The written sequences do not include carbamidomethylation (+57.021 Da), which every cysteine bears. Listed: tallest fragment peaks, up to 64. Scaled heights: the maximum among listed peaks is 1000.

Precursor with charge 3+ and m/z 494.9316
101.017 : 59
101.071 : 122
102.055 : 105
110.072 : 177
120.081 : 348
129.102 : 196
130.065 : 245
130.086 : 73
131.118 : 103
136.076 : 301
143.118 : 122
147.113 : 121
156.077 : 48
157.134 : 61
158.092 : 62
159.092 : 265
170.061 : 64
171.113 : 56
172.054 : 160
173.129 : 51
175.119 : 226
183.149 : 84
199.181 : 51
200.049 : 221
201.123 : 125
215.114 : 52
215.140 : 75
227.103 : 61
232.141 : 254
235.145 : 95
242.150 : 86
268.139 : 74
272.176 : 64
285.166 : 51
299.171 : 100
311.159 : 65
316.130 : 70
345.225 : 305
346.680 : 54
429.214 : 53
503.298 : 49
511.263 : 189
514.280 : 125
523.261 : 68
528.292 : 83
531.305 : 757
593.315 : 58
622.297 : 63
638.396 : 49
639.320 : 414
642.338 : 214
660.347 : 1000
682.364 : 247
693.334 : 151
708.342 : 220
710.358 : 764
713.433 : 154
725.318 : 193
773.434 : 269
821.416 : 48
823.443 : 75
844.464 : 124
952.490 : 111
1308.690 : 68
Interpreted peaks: none made
Likeliest peptide: none found
Neutral mass: 1481.773 Da

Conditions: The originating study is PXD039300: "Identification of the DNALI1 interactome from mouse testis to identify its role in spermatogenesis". The sample material stems from Mus musculus. Proteolysis: trypsin. Note that fragments of known charge are reported as if singly charged.